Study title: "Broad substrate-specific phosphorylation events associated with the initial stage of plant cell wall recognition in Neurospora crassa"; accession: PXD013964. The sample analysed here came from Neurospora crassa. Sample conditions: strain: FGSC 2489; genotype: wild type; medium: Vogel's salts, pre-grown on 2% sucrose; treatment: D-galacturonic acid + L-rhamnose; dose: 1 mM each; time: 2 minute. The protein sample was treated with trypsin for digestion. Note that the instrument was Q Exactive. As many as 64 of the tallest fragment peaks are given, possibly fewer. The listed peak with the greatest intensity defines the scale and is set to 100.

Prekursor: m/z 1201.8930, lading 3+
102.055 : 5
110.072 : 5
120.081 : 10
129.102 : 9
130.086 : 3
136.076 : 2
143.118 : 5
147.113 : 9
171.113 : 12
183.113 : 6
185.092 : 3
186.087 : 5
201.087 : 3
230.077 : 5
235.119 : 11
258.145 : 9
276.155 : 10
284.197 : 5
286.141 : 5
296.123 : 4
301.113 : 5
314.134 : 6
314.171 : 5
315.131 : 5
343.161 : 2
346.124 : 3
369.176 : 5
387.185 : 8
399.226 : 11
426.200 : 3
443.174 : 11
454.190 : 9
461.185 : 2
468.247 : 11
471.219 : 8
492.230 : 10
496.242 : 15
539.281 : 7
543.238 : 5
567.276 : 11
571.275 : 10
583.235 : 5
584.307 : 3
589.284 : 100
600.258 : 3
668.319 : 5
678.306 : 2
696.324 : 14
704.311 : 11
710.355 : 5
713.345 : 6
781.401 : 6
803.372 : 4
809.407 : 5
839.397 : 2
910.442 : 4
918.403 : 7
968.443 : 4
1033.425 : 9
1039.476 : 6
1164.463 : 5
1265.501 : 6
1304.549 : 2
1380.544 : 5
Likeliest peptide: LGLDNAELVAPHLGSFAEEFLDTMDDVDPSEEK
Confidence: 99%
Not ruled out: none close
Molecular formula: C157H239N37O58S | Theoretical neutral mass: 3602.6610 Da | Explained intensity: 80% | Bond coverage: 17 of 32 | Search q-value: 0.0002 | From protein: Importin beta-2 subunit (NCU03690, Q1K804) | Protein's organism: Neurospora crassa | Measured neutral mass: 3602.657 Da | Order taken from the database: L1-G2, N5-A6, L8-A10, P11-L21, S30-E31
Fragment annotation: 589.284 y5; 496.242 b5-NH3; 696.324 b7-NH3; 171.113 b2; 235.119 internal-PH; 399.226 b4; 443.174 internal-PSEE; 567.276 b6-NH3; 704.311 y6; 276.155 y2; 571.275 y5-H2O; 120.081 F immonium; 492.230 y4; 129.102 y1-H2O; 258.145 y2-H2O; 147.113 y1; 1033.425 y9; 387.185 y3-H2O; 918.403 y8; 713.345 b7; 1265.501 y11; 314.134 internal-PSE; 1164.463 y10; 1380.544 y12; 230.077 internal-DN; 286.141 y5-H2O^2; 314.171 internal-AEL; 186.087 internal-NA; 809.407 b8-NH3; 110.072 H immonium; 301.113 internal-DNA; 143.118 a2; 284.197 b3; 315.131 internal-NAE; 102.055 E immonium; 803.372 y7; 296.123 internal-PSE-H2O; 185.092 internal-PS; 201.087 internal-AE; 584.307 b6; 130.086 y1-NH3; 346.124 internal-SEE; 343.161 internal-LDN; 1304.549 y23^2